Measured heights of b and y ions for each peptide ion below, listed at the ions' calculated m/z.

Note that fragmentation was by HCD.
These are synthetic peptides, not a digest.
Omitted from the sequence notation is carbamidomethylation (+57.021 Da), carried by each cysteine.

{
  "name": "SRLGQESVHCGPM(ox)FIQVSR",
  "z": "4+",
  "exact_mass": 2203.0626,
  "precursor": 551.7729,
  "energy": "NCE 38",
  "peaks": {"175.119": [30, "y1+"], "262.151": [5, "y2+"], "361.219": [17, "y3+"], "489.278": [73, "y4+"], "497.757": [8, "b9++"], "577.772": [15, "b10++"], "602.362": [18, "y5+"], "606.283": [100, "b11++"], "615.291": [3, "b16+++"], "654.809": [9, "b12++"], "671.347": [6, "b6+"], "728.327": [35, "b13++"], "749.430": [15, "y6+"], "758.379": [4, "b7+"], "801.861": [6, "b14++"], "857.448": [13, "b8+"], "994.506": [11, "b9+"]}
}

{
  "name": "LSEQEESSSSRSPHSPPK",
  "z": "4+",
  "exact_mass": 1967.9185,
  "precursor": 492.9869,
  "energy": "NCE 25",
  "peaks": {"147.113": [11, "y1+"], "201.123": [24, "b2+"], "540.283": [15, "y10++"], "547.261": [25, "y15+++"], "583.799": [20, "y11++"], "590.275": [47, "y16+++"], "619.285": [100, "y17+++"], "627.315": [27, "y12++"], "691.837": [19, "y13++"], "756.358": [35, "y14++"], "820.387": [28, "y15++"]}
}

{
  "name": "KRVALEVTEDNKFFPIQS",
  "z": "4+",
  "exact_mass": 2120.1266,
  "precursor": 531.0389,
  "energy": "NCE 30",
  "peaks": {"106.050": [46, "y1+"], "234.108": [32, "y2+"], "285.203": [2, "b2+"], "349.221": [13, "b6++"], "398.756": [30, "b7++"], "444.245": [10, "y4+"], "449.279": [16, "b8++"], "461.925": [4, "b12+++"], "510.947": [38, "b13+++"], "513.801": [14, "b9++"], "559.970": [88, "b14+++"], "568.393": [5, "b5+"], "571.314": [22, "b10++"], "592.321": [41, "b15+++"], "628.336": [9, "b11++"], "630.016": [5, "b16+++"], "692.383": [24, "b12++"], "697.436": [17, "b6+"], "765.917": [68, "b13++"], "796.504": [14, "b7+"], "839.452": [100, "b14++"], "944.520": [15, "b16++"]}
}